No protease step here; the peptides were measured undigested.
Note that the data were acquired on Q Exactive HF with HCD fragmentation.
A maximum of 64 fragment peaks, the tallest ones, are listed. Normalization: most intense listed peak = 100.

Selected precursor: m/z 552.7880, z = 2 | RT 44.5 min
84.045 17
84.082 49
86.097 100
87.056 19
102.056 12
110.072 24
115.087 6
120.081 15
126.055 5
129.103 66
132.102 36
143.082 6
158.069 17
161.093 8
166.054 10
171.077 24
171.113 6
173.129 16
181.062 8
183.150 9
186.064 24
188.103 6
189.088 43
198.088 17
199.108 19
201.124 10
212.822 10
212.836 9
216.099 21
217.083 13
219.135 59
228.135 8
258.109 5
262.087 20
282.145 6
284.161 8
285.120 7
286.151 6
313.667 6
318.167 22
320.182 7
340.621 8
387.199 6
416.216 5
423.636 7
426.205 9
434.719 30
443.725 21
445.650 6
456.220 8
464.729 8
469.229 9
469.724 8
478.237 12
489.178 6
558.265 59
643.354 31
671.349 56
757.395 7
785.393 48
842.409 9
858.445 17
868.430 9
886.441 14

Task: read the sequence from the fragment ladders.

Precursor m/z 552.7880, charge 2+, neutral mass 1103.561 Da.

The y ladder begins at 19.018 (water plus a proton) and is read from the C-terminus:
y1 132.102: +113.084 = L/I
y2 219.135: +87.033 = S
y3 320.182: +101.047 = T
From the final y ion to the full peptide (MH+): 784.39 = an unassigned stretch

Stepping through the b ions from the N-terminus, beginning from a proton (1.007):
b2 286.151: +285.144 = possibly E + R, or V + W
b3 387.199: +101.048 = T
b5 558.265: +171.066 = possibly G + N
b6 671.349: +113.084 = L/I
b7 785.393: +114.044 = N
b8 886.441: +101.048 = T
Last b ion to whole peptide (MH+, less water): 200.12 = possibly L/I + S, or T + V

That gives (285.144 Da)T(171.066 Da)LNTSL; these steps do not settle the rest. L stands for leucine or isoleucine, which have the same mass.

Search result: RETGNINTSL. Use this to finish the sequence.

The gap of 285.144 is RE, calculated 285.144.
The gap of 171.066 is GN, calculated 171.064.
The peptide's calculated mass is 1103.557 Da.

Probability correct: 99%
Peak labels: 132.102: y1 +L, 219.135: y2 +S, 320.182: y3 +T, 286.151: b2 +RE, 387.199: b3 +T, 558.265: b5 +GN, 671.349: b6 +I, 785.393: b7 +N, 886.441: b8 +T, 443.725: b8++, 201.124: y2-H2O, 416.216: y4-H2O, 868.430: b8-H2O, 434.719: b8-H2O++, 478.237: b9-H2O++, 643.354: a6, 757.395: a7, 858.445: a8, 161.093: TS-CO internal, 171.077: TS-H2O internal, 188.103: NT-CO internal, 189.088: TS internal, 198.088: NT-H2O internal, 216.099: NT internal, 228.135: NI internal, 84.045: immonium E-H2O, 86.097: immonium L/I, 87.056: immonium N, 102.056: immonium E